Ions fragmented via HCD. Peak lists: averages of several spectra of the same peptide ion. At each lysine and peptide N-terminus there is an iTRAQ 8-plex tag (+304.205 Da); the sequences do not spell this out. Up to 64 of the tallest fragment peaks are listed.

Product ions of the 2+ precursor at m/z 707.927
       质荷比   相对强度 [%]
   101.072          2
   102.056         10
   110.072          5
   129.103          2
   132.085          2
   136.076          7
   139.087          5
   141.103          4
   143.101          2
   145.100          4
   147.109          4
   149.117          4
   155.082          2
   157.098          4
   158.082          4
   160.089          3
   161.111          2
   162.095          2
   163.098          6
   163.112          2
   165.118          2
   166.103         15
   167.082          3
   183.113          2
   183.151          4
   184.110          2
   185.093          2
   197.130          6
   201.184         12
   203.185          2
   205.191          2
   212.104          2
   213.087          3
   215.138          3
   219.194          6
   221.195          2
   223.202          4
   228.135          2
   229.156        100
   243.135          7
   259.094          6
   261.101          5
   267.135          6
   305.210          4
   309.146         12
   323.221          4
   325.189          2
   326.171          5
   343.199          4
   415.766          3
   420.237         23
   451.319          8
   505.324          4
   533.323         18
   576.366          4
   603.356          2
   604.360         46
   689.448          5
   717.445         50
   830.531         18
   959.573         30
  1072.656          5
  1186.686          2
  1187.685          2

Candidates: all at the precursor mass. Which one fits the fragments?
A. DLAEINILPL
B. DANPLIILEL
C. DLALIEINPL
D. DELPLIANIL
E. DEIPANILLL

C; DLALIEINPL.

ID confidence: very high
Annotated peaks: imm. E (102.056), internal NP-CO (184.110), internal NP (212.104), internal IE-CO (215.138), internal IN (228.135), y2+ (229.156), internal IE (243.135), tag ion (305.210), y3-H2O+ (325.189), y3-NH3+ (326.171), y3+ (343.199), b1+ (420.237), a2+ (505.324), b2+ (533.323), a3+ (576.366), b3+ (604.360), a4+ (689.448), b4+ (717.445), b5+ (830.531), b6+ (959.573), b7+ (1072.656), b8+ (1186.686), b8+ isotope (1187.685)